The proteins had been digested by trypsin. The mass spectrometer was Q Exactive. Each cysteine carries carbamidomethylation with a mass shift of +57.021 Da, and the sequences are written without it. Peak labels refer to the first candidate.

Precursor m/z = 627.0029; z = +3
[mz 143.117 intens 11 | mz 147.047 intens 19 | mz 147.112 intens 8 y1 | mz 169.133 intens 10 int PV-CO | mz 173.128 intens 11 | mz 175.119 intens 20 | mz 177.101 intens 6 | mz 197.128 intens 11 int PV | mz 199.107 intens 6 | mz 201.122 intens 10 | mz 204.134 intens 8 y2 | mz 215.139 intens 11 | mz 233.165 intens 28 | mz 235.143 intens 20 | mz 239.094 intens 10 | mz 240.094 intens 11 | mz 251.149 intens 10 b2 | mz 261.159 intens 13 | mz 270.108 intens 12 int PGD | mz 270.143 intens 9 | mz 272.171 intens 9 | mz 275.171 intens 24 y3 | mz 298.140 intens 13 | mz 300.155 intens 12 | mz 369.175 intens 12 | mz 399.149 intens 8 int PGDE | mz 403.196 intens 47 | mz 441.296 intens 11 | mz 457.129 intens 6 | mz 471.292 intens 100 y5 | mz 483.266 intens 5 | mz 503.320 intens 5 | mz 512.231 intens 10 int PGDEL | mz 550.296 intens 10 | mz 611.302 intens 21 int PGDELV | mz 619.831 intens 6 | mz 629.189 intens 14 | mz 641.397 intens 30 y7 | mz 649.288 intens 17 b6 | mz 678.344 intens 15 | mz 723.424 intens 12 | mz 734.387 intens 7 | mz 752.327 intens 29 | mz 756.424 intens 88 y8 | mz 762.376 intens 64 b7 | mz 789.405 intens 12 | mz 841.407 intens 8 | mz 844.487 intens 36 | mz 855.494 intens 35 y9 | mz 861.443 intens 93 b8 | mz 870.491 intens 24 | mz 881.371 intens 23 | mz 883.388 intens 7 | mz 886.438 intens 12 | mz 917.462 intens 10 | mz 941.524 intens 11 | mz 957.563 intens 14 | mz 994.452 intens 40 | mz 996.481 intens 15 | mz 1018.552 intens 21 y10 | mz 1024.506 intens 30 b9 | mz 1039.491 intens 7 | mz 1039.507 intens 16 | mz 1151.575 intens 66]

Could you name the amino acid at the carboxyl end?
Lysine, written K.

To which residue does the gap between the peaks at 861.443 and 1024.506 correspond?
Subtraction gives 163.063, which matches the residue mass of tyrosine (Y) (163.063).

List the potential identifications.
LHPGDELVYVDGIPVAGK
Estimated confidence: 0.99

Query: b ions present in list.
b2, b6, b7, b8 and b9.

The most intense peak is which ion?
The peak at m/z 471.292 is y5: the last 5 residues (PVAGK), charge 1+.

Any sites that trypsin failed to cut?
No missed cleavages.

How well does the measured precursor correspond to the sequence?
The deviation from the calculated m/z of 627.0035 is -1.0 ppm.